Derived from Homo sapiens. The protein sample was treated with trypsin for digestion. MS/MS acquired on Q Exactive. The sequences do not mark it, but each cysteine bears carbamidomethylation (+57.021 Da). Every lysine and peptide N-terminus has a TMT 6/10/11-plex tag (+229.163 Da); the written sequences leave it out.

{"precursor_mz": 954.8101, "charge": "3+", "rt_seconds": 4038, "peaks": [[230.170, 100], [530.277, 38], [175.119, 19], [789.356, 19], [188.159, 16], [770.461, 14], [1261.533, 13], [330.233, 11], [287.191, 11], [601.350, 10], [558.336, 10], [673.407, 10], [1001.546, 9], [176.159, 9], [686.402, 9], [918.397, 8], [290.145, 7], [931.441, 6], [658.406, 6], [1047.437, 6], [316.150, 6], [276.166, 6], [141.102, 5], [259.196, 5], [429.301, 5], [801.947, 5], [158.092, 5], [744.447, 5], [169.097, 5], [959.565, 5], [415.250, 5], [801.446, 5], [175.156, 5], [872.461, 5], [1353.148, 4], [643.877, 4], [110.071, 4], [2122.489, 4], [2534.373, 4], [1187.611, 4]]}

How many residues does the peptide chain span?
Number of residues: 23.

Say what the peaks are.
m/z 316.150: y3+ +PAE
m/z 673.407: y4+ +K
m/z 744.447: y5+ +A
m/z 1001.546: y8+ +GAE
m/z 1187.611: y10+ +AD
m/z 801.446: y12++ +GK
m/z 287.191: b1+ +G
m/z 415.250: b3+ +AG
m/z 530.277: b4+ +D
m/z 789.356: b7+ +GSD
m/z 918.397: b8+ +E
m/z 1047.437: b9+ +E
m/z 1261.533: b11+ +VD
m/z 931.441: b15++
m/z 259.196: a1+
m/z 330.233: a2+
m/z 601.350: DGKA internal
m/z 230.170: intact tag
m/z 801.947: y12++ iso1

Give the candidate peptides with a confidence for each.
- GAGDGSDEEVDGKADGAEAKPAE: 99%

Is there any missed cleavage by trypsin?
The missed-cleavage count is 1, with no cut after K13.

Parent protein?
Myosin-9 (MYH9, P35579), residues 1938 to 1960.

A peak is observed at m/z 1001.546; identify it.
Ion y8+ is the peak at m/z 1001.546: the last 8 residues (GAEAKPAE), charge 1+.